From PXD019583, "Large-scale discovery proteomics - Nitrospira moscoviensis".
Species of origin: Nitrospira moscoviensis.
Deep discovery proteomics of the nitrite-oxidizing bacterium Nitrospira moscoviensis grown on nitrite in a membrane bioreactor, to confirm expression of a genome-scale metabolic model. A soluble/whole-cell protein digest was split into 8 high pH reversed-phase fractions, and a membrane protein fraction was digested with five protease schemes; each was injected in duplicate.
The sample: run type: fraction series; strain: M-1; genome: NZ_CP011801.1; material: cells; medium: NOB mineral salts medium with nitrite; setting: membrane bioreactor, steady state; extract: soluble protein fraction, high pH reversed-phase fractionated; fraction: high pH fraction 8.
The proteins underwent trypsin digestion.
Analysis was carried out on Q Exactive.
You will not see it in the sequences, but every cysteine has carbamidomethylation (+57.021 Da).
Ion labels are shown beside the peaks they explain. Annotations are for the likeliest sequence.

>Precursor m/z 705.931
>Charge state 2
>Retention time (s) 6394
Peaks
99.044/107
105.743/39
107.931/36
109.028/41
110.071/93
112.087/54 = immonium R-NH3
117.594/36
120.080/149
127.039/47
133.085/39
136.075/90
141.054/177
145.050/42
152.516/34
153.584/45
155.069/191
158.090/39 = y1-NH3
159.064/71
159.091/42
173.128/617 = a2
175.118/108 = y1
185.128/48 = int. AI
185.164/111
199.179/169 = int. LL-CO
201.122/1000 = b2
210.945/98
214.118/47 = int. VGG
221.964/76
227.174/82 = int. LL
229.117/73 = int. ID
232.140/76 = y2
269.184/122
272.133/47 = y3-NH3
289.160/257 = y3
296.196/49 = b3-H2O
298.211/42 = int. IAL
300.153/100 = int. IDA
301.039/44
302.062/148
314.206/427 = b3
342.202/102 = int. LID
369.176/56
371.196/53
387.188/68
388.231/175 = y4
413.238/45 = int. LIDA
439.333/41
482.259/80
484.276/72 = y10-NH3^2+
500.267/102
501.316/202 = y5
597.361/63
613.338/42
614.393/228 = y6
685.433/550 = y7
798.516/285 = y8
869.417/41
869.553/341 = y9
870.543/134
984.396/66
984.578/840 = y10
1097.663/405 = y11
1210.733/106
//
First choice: SLLIDAIALLVGGR
How sure: 90%
Mods: none
Chemical formula: C64H115N17O18
Monoisotopic mass: 1409.8606 Da
Intensity explained: 70%
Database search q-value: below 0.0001
Protein match: DNA repair protein RecN (recN, A0A0K2GA97)
Location: 36-49
Stretches of unproven order: S1-L2